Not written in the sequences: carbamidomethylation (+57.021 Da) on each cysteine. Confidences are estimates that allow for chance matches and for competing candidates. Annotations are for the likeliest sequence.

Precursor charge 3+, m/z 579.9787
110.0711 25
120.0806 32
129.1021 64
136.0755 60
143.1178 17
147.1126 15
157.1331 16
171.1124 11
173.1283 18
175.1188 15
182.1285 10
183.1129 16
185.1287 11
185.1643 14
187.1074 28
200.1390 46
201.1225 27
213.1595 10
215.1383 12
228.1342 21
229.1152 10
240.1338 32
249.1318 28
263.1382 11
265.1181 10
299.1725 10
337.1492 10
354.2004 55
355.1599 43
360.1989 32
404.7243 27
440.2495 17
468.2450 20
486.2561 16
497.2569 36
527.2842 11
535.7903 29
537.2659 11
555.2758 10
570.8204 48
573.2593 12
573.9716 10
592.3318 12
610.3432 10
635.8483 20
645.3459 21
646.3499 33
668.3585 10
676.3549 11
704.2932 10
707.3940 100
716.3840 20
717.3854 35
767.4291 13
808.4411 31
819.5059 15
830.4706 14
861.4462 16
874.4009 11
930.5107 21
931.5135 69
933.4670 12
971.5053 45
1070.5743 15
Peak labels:
- y7, 707.3940
- immonium Y, 136.0755
- y7 2+, 354.2004
- y9, 971.5053
- b3, 355.1599
- y5, 497.2569
- y4, 360.1989
- b2, 240.1338
- y8, 808.4411
- y10 2+, 535.7903
- y5 2+, 249.1318
- y8 2+, 404.7243
- LS internal, 201.1225
- immonium H, 110.0711
- b4, 468.2450
- y12 2+, 635.8483
- LS-CO internal, 173.1283
- a4, 440.2495
- y9 2+, 486.2561
- LS-H2O internal, 183.1129
- y10, 1070.5743
- y1, 175.1188
- IV-CO internal, 185.1643
- b7, 767.4291
- y11 2+, 592.3318
- b5-H2O, 537.2659
- a5, 527.2842
- VY internal, 263.1382
- IV internal, 213.1595
- b3-H2O, 337.1492
- b6, 668.3585
- y6, 610.3432
- p-H2O 3+, 573.9716
- YT internal, 265.1181
- b5, 555.2758
Possible identities: {"(-17.03)-QKDLSIVYTPLHGAGR": 0.99}
Modifications: cyclisation to pyroglutamate on the N-terminus
Chemical formula: C78H124N22O23
Calculated monoisotopic mass: 1736.9210 Da
Mass error: -3.8 ppm
Explained intensity: 57%
Backbone bonds with an ion: 12 of 15
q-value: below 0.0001

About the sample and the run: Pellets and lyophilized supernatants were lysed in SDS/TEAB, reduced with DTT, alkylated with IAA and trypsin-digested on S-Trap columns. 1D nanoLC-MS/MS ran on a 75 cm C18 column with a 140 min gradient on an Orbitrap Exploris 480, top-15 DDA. The proteins had been digested by trypsin. MS2 spectra: HCD, acquired on Orbitrap Exploris 480.